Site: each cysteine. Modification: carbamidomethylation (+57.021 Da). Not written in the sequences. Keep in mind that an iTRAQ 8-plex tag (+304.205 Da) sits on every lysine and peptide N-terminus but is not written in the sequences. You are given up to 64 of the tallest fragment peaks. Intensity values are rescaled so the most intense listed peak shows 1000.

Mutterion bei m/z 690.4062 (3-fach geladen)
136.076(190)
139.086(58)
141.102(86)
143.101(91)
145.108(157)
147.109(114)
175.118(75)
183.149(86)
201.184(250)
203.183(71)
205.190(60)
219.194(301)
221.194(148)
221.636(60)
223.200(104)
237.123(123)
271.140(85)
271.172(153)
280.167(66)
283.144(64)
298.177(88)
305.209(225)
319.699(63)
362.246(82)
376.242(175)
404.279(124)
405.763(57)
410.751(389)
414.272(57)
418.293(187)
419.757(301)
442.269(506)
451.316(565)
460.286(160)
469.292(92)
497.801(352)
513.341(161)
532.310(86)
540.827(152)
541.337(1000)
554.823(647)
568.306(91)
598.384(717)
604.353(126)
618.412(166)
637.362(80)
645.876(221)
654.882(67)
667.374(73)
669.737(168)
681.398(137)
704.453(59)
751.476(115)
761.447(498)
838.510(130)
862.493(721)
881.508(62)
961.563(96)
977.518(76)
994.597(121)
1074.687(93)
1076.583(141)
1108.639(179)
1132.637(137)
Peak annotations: 451.316 = y1, 598.384 = y2, 761.447 = y3, 862.493 = y4, 961.563 = y5, 1132.637 = y7, 442.269 = b1, 221.636 = b1²⁺, 541.337 = b2, 271.172 = b2²⁺, 319.699 = b3²⁺, 751.476 = b4, 376.242 = b4²⁺, 838.510 = b5, 419.757 = b5²⁺, 469.292 = b6²⁺, 994.597 = b7, 497.801 = b7²⁺, 1108.639 = b8, 554.823 = b8²⁺, 604.353 = b9²⁺, 654.882 = b10²⁺, 410.751 = b5-H2O²⁺, 460.286 = b6-H2O²⁺, 645.876 = b10-H2O²⁺, 414.272 = a1, 513.341 = a2, 271.140 = internal VGN, 280.167 = internal PLS-H2O, 298.177 = internal PLS, 568.306 = internal PLSVGN, 136.076 = imm. Y, 305.209 = whole tag
Possible identities: {"HVPLSVGNVTYFK": "99%"}
Mods: only the fixed ones
Chemical formula: C83[13C]14H153N23[15N]2O24
Theoretical neutral mass: 2068.1931 Da
Precursor error: +1.8 ppm
Backbone bonds with an ion: 12 of 12
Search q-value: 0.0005
Source protein: ATP-grasp domain-containing protein (PHATRDRAFT_37283, B7G2N1)
Location: 623-635
Measured neutral mass: 2068.197 Da
Order not fixed by the main ion series: none

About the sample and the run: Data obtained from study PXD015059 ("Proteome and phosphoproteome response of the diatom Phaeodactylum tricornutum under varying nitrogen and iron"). Sample source (organism): Phaeodactylum tricornutum. Enzyme: trypsin. Measurements were performed with LTQ Orbitrap Velos as the instrument.